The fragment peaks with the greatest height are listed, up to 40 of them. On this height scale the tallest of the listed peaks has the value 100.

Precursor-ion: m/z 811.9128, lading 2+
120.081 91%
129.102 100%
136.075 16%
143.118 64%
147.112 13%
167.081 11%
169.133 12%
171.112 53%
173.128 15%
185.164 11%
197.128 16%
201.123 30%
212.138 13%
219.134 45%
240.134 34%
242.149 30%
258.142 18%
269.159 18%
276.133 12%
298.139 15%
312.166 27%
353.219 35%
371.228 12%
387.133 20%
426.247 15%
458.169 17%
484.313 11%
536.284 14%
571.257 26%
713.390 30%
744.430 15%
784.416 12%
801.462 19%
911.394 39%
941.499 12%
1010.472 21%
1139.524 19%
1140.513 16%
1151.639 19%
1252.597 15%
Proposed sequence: (cam)-LSLLEVGC(cam)GTGANFK
Certainty: 80%
Other possibilities: another sequence or form (confidence 20%)
What each peak is:
120.081,imm F
129.102,y1-18
143.118,a1
147.112,y1
171.112,b1
173.128,internal-SL-28
201.123,internal-SL
240.134,b2-18
258.142,b2
353.219,b3-18
371.228,b3
484.313,b4
536.284,y5
911.394,y9
1010.472,y10
1139.524,y11
1252.597,y12

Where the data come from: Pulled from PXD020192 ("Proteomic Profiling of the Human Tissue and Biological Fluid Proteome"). The material is from Homo sapiens. Recorded for this sample: material: medulla oblongata; clinical group: normal. enzyme=trypsin. Fragmentation: HCD; instrument: Q Exactive HF.